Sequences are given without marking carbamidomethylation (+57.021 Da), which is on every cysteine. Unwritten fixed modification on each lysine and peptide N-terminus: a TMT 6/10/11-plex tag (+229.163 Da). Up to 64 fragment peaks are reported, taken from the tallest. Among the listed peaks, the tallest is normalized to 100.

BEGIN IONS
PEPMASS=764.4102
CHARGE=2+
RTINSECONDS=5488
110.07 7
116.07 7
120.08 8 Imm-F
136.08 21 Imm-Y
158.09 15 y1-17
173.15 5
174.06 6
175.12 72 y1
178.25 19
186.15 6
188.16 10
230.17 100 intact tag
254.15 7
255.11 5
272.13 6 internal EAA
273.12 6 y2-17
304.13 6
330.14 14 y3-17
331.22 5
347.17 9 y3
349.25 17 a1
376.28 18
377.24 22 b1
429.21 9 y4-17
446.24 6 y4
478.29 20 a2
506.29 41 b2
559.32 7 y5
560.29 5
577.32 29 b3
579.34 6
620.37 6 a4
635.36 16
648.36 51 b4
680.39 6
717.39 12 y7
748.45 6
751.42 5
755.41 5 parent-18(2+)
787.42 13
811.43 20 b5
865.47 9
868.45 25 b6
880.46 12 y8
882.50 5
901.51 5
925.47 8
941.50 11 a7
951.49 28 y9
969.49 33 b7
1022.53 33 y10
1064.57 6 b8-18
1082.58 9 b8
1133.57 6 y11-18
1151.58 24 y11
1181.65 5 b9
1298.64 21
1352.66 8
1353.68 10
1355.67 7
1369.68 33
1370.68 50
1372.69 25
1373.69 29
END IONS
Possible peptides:
1. FEAAYGTLVGDR: secure
Modifications: only the fixed ones
Error: +8.3 ppm
Cleavages seen: 10 of 11
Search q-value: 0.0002
Taxon: Desulfitobacterium hafniense
Order not shown by the fragments: G10-D11

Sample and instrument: The sample was taken from Desulfitobacterium hafniense DCB-2. Experimental condition: strain: DCB-2; material: cells; extract: OFF-Gel peptide fraction; fraction: 01. Protease for the digest: trypsin. Fragmentation was carried out by HCD, with Orbitrap Fusion Lumos as the instrument.